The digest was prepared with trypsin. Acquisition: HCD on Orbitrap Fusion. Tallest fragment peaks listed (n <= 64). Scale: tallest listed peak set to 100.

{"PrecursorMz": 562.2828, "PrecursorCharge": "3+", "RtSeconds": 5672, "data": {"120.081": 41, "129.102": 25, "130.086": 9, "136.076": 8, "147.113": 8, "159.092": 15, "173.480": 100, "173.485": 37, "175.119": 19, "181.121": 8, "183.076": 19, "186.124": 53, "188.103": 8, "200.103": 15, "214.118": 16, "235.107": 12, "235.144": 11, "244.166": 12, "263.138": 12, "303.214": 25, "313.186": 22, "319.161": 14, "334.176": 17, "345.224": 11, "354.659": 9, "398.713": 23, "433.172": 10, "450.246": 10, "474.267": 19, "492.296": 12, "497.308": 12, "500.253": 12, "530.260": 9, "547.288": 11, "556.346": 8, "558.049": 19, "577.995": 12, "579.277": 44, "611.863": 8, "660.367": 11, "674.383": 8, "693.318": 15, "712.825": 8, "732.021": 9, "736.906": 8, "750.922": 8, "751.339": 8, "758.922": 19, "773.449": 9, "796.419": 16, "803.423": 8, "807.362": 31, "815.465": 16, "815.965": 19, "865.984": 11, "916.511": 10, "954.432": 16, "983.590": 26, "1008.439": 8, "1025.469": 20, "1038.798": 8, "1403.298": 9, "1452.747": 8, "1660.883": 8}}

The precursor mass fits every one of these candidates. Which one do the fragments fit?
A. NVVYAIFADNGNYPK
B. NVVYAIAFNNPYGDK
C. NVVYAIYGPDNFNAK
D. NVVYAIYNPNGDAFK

Candidate B: NVVYAIAFNNPYGDK. b and y ions matched: 8 for A, 11 for B, 6 for C and 6 for D.

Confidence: secure
Annotated peaks: 147.113 (y1), 319.161 (y3), 579.277 (y5), 693.318 (y6), 807.362 (y7), 954.432 (y8), 1025.469 (y9), 214.118 (b2), 313.186 (b3), 547.288 (b5), 660.367 (b6), 129.102 (y1-H2O), 130.086 (y1-NH3), 1008.439 (y9-NH3), 530.260 (b5-NH3), 186.124 (a2), 334.176 (internal VYA), 433.172 (internal PYGD), 120.081 (Imm-F), 136.076 (Imm-Y)